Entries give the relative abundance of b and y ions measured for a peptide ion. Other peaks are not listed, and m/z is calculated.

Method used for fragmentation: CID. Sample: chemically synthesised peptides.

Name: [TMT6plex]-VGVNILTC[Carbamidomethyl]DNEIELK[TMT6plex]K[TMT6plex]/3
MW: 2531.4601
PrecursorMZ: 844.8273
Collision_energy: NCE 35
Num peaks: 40
329.239 13 b1
367.270 4 y2(2+)
376.276 25 y1
386.260 12 b2
423.812 27 y3(2+)
485.328 16 b3
488.334 15 y4(2+)
544.876 41 y5(2+)
599.371 35 b4
609.397 9 y6(2+)
666.419 100 y7(2+)
712.456 41 b5
723.932 9 y8(2+)
733.534 29 y2
803.947 20 y9(2+)
825.540 43 b6
846.618 5 y3
854.471 17 y10(2+)
911.013 39 y11(2+)
926.587 19 b7
967.555 16 y12(2+)
975.660 36 y4
1024.577 21 y13(2+)
1074.111 5 y14(2+)
1079.103 20 b15(2+)
1086.618 4 b8
1088.744 21 y5
1102.622 68 y15(2+)
1201.645 51 b9
1217.787 3 y6
1315.688 4 b10
1331.830 7 y7
1444.730 13 b11
1446.857 7 y8
1557.814 5 b12
1606.887 5 y9
1686.857 8 b13
1707.935 7 y10
1799.941 3 b14
1821.019 4 y11

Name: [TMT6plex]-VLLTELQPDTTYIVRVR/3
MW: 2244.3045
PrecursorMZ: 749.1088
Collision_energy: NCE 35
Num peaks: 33
274.187 3 y2
321.724 2 y5(2+)
329.239 29 b1
403.256 5 y6(2+)
430.288 5 y3
442.323 30 b2
453.780 5 y7(2+)
504.303 74 y8(2+)
529.357 15 y4
555.407 24 b3
561.817 20 y9(2+)
610.343 29 y10(2+)
642.441 19 y5
656.454 23 b4
674.373 22 y11(2+)
730.915 100 y12(2+)
785.497 79 b5
795.436 8 y13(2+)
805.504 13 y6
845.960 28 y14(2+)
898.581 38 b6
902.502 34 y15(2+)
906.552 7 y7
959.044 65 y16(2+)
986.569 28 b15(2+)
1007.600 27 y8
1026.640 55 b7
1036.104 28 b16(2+)
1122.627 5 y9
1123.692 1 b8
1219.679 20 y10
1238.719 21 b9
1339.767 5 b10

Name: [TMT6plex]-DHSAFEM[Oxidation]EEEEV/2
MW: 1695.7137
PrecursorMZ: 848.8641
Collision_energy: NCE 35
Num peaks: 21
345.197 2 b1
458.722 2 b6(2+)
482.256 4 b2
532.239 5 b7(2+)
569.288 3 b3
596.761 12 b8(2+)
640.325 8 b4
661.282 29 b9(2+)
725.803 55 b10(2+)
781.292 16 y6
787.394 11 b5
790.325 100 b11(2+)
910.335 1 y7
916.436 13 b6
1057.403 2 y8
1063.472 7 b7
1128.440 2 y9
1192.514 6 b8
1321.557 4 b9
1352.531 1 y11
1450.599 1 b10

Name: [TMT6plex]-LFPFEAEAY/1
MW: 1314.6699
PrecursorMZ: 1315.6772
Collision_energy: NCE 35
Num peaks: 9
490.323 38 b2
587.375 3 b3
734.444 16 b4
826.362 16 y7
863.486 73 b5
934.524 47 b6
973.430 22 y8
1063.566 100 b7
1134.603 93 b8

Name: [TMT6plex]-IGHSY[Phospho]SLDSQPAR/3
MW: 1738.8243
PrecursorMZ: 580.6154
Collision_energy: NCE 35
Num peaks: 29
175.119 7 y1
246.156 2 y2
269.171 13 b3(2+)
312.687 14 b4(2+)
337.167 2 y6(2+)
343.254 46 b1
400.276 18 b2
434.202 58 b5(2+)
437.225 2 y8(2+)
471.267 10 y4
477.718 48 b6(2+)
534.260 12 b7(2+)
537.335 74 b3
558.299 100 y5
591.773 84 b8(2+)
602.256 17 y10(2+)
624.367 6 b4
635.289 14 b9(2+)
670.785 3 y11(2+)
673.326 68 y6
699.319 24 b10(2+)
747.845 9 b11(2+)
783.364 14 b12(2+)
786.410 19 y7
867.396 2 b5
873.442 34 y8
954.428 2 b6
1116.472 5 y9
1203.504 2 y10

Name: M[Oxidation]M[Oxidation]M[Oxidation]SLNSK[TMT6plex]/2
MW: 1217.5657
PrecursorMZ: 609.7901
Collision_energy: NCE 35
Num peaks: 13
295.078 7 b2
376.276 13 y1
442.113 4 b3
463.308 25 y2
529.146 7 b4
536.272 5 y7(2+)
577.351 100 y3
642.230 7 b5
690.435 10 y4
756.273 7 b6
777.467 16 y5
843.305 2 b7
924.502 13 y6

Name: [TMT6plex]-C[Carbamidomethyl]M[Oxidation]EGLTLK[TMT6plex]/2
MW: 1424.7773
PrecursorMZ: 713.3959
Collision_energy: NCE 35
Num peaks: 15
376.276 100 y1
390.201 30 b1
445.281 3 y6(2+)
489.360 52 y2
537.236 9 b2
590.407 58 y3
666.279 64 b3
703.492 36 y4
723.300 6 b4
760.513 100 y5
836.384 33 b5
889.556 24 y6
937.432 30 b6
1036.591 15 y7
1050.516 27 b7

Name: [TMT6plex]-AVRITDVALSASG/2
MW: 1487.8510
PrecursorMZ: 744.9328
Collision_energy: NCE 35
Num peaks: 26
301.207 5 b1
321.140 1 y4
400.276 6 b2
434.225 4 y5
443.271 45 b6(2+)
492.806 8 b7(2+)
505.262 2 y6
528.324 31 b8(2+)
556.377 10 b3
584.866 62 b9(2+)
594.833 1 y12(2+)
604.330 2 y7
628.382 93 b10(2+)
663.901 77 b11(2+)
669.461 18 b4
707.417 100 b12(2+)
719.357 2 y8
770.509 2 b5
885.536 15 b6
984.604 9 b7
1055.641 18 b8
1089.590 1 y11
1168.725 18 b9
1188.658 2 y12
1255.757 5 b10
1326.794 3 b11

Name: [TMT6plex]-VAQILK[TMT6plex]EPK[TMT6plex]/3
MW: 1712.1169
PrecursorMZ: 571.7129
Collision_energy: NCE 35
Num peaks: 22
188.642 2 y1(2+)
301.689 10 y3(2+)
329.239 16 b1
376.276 9 y1
400.276 10 b2
473.328 69 y2
480.318 20 y4(2+)
528.334 15 b3
536.860 20 y5(2+)
556.384 36 b6(2+)
593.402 10 y6(2+)
602.371 8 y3
620.905 100 b7(2+)
641.418 13 b4
657.431 21 y7(2+)
669.431 2 b8(2+)
692.950 79 y8(2+)
754.502 9 b5
959.629 4 y4
1072.713 3 y5
1111.760 1 b6
1240.803 3 b7

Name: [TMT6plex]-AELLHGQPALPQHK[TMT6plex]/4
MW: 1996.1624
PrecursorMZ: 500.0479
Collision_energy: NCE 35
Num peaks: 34
257.171 20 y2(2+)
301.207 1 b1
321.200 2 y3(2+)
340.545 2 y7(3+)
369.727 43 y4(2+)
376.276 32 y1
397.242 24 b5(2+)
402.238 3 y9(3+)
425.753 17 b6(2+)
430.250 6 b2
447.924 27 y10(3+)
461.787 2 y6(2+)
485.619 9 y11(3+)
489.782 69 b7(2+)
510.314 37 y7(2+)
513.335 45 y2
523.314 4 y12(3+)
538.309 4 b8(2+)
541.305 13 b13(3+)
543.334 8 b3
566.328 5 y13(3+)
573.827 59 b9(2+)
602.854 34 y9(2+)
630.369 100 b10(2+)
641.393 4 y3
656.418 32 b4
671.383 13 y10(2+)
678.896 2 b11(2+)
738.446 15 y4
742.925 24 b12(2+)
793.477 3 b5
850.498 1 b6
851.530 1 y5
978.557 4 b7

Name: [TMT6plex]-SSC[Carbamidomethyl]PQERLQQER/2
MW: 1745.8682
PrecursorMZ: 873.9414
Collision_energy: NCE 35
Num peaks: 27
304.162 2 y2
317.202 10 b1
404.234 12 b2
415.236 5 y6(2+)
432.220 5 y3
537.764 12 b7(2+)
543.786 5 y8(2+)
560.279 10 y4
564.265 46 b3
592.313 17 y9(2+)
658.335 17 b9(2+)
672.328 17 y10(2+)
673.363 49 y5
715.844 17 y11(2+)
722.364 20 b10(2+)
786.885 100 b11(2+)
789.376 29 b5
829.464 59 y6
918.419 80 b6
958.506 2 y7
1074.520 17 b7
1183.618 17 y9
1187.604 10 b8
1315.663 12 b9
1343.648 2 y10
1443.721 7 b10
1572.764 73 b11

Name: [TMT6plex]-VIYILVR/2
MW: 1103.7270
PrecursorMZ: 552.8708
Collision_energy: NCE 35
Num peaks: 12
175.119 26 y1
274.187 3 y2
329.239 32 b1
387.271 4 y3
442.323 22 b2
500.355 9 y4
605.386 42 b3
663.419 28 y5
718.470 83 b4
776.503 70 y6
831.554 100 b5
930.623 38 b6

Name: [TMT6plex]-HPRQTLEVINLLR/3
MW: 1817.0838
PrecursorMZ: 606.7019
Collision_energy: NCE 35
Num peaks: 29
175.119 5 y1
288.203 5 y2
310.695 6 b3(2+)
314.711 2 y5(2+)
367.229 20 b1
374.724 1 b4(2+)
401.287 3 y3
425.248 3 b5(2+)
464.282 6 b2
481.790 7 b6(2+)
485.308 2 y8(2+)
515.330 11 y4
535.832 2 y9(2+)
546.312 35 b7(2+)
595.846 23 b8(2+)
620.383 2 b3
628.414 15 y5
652.388 13 b9(2+)
677.912 3 y11(2+)
709.409 100 b10(2+)
726.438 56 y12(2+)
727.482 31 y6
765.951 60 b11(2+)
822.493 31 b12(2+)
856.525 16 y7
969.609 6 y8
1070.657 4 y9
1091.616 1 b7
1198.715 6 y10

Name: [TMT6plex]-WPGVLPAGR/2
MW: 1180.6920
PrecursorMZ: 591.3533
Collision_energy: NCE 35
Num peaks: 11
175.119 1 y1
383.732 5 y8(2+)
400.230 5 y4
416.250 62 b1
513.314 3 y5
570.324 3 b3
669.404 9 y7
766.457 100 y8
782.476 16 b5
950.566 1 b7
1007.588 3 b8